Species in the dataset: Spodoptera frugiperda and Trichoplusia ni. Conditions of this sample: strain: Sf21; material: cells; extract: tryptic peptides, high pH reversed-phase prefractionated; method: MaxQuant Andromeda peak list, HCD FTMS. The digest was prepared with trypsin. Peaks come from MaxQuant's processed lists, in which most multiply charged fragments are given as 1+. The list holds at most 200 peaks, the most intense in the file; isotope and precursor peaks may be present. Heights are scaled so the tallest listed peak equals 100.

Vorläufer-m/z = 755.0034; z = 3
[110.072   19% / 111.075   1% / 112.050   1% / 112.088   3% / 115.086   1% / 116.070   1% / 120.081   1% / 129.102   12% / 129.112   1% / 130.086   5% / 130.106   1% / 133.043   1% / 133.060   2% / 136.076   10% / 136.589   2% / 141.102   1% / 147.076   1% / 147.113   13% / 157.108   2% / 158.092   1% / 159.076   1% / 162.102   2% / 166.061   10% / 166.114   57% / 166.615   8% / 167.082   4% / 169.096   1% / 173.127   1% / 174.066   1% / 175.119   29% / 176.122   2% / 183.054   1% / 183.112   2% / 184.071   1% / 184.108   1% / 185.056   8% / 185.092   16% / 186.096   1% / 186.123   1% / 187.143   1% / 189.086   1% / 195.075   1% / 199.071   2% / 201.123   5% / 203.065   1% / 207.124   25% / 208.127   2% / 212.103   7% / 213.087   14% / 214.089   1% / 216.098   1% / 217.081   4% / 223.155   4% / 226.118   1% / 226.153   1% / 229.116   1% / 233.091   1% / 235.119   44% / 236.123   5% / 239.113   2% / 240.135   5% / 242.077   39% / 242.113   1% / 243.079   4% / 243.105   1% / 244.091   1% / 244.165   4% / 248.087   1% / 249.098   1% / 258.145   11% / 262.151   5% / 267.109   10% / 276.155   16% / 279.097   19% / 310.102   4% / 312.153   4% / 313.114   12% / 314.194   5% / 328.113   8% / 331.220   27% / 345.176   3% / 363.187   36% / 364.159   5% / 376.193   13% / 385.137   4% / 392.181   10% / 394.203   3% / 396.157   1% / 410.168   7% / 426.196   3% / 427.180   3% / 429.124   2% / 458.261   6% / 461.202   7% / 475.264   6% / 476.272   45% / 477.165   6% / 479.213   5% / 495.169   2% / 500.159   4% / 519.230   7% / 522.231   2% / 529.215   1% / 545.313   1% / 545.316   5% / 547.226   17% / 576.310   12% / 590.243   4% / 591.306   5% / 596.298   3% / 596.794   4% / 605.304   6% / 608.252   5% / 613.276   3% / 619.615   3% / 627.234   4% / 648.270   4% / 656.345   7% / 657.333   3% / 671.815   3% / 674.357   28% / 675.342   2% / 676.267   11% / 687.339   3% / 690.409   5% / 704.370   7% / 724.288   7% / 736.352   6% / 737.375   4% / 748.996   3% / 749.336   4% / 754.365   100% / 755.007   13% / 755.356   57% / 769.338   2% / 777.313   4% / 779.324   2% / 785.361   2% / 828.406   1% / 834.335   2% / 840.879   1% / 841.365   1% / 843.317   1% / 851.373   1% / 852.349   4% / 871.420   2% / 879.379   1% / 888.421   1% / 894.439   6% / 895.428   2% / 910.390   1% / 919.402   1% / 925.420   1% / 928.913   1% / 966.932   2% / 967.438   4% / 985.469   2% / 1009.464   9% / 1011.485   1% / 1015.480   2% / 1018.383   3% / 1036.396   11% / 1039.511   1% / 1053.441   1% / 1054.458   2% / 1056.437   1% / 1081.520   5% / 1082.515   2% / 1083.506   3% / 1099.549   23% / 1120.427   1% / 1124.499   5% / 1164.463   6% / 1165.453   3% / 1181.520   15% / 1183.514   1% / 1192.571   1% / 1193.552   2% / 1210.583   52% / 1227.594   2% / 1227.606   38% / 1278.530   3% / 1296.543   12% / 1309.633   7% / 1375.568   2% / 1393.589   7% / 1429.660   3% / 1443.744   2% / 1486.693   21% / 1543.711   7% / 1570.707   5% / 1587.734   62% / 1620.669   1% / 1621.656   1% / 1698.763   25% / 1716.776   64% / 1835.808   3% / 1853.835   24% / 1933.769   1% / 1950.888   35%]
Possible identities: {"SN(-nh3)GAPHETGSDQPNVDEVDRR": "75%"}
Peak assignments: y1 at 175.119; y2 at 331.220; y2 2+ at 166.114; y4 at 545.316; y5 at 674.357; y9 at 1099.549; y10 at 1227.606; y11 2+ at 671.815; y12 at 1429.660; y13 at 1486.693; y14 at 1587.734; y15 at 1716.776; y16 at 1853.835; y17 at 1950.888; b2 at 185.056; b3 at 242.077; b4 at 313.114; b5 at 410.168; b6 at 547.226; b7 at 676.267; b8 at 777.313; b9 at 834.335; b11 at 1036.396; b12 at 1164.463; y1-H2O at 157.108; y1-NH3 at 158.092; y2-NH3 at 314.194; y5-H2O at 656.345; y5-NH3 at 657.333; y7-NH3 at 871.420; y8-NH3 at 985.469; y10-NH3 at 1210.583; y10-H2O 2+ at 605.304; y14-NH3 at 1570.707; y14-H2O 2+ at 785.361; y15-H2O at 1698.763; y17-NH3 2+ at 967.438; b6-H2O at 529.215; b11-H2O at 1018.383; a6 at 519.230; a7 at 648.270; prec-H2O 3+ at 748.996; prec 3+ at 755.007; AP-CO internal at 141.102; TG internal at 159.076; AP internal at 169.096; PN-CO internal at 184.108; EV-CO internal at 201.123; SD internal at 203.065; PH-CO internal at 207.124; PN internal at 212.103; DQ-CO internal at 216.098; QP internal at 226.118; EV internal at 229.116; PH internal at 235.119; HE-CO internal at 239.113; DQ internal at 244.091; HE-H2O internal at 249.098; HE internal at 267.109; PHE internal at 364.159; PNVD internal at 426.196; PHETG internal at 522.231; imm. H at 110.072; imm. R-NH3 at 112.088; imm. R at 129.112; imm. H iso1 at 111.075; y2 2+ iso1 at 166.615; y1 iso1 at 176.122; PH-CO internal iso1 at 208.127; PH internal iso1 at 236.123; b3 iso1 at 243.079; prec-H2O 3+ iso1 at 749.336